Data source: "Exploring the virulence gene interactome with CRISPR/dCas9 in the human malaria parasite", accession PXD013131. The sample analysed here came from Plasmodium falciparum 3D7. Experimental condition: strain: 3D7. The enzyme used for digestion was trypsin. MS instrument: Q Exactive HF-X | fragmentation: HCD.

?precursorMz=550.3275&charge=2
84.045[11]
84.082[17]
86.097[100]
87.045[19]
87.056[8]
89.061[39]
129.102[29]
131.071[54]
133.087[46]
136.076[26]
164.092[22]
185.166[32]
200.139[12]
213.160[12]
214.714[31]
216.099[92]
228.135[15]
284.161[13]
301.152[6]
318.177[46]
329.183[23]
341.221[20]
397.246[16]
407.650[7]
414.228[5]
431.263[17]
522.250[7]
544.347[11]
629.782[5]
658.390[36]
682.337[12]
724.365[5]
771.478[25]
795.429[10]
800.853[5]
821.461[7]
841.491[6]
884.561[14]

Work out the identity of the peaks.
ion	m/z
immonium K-17	84.082
immonium L/I	86.097
immonium N	87.056
y1-18	129.102
internal-NL-28	200.139
b2	216.099
internal-NL	228.135
y3-17	301.152
y3	318.177
b3	329.183
internal-NLL	341.221
y4	431.263
y5	544.347
y6	658.390
y7	771.478
y8	884.561

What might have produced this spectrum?
TNLLNLINGK (0.99)

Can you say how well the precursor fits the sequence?
The calculated m/z is 550.3271, so the error is +0.7 ppm.

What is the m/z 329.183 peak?
m/z 329.183, ion b3, the first 3 residues (TNL), charge 1+.

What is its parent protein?
Cysteine desulfurase IscS (IscS, Q8IBI5), residues 196 to 205.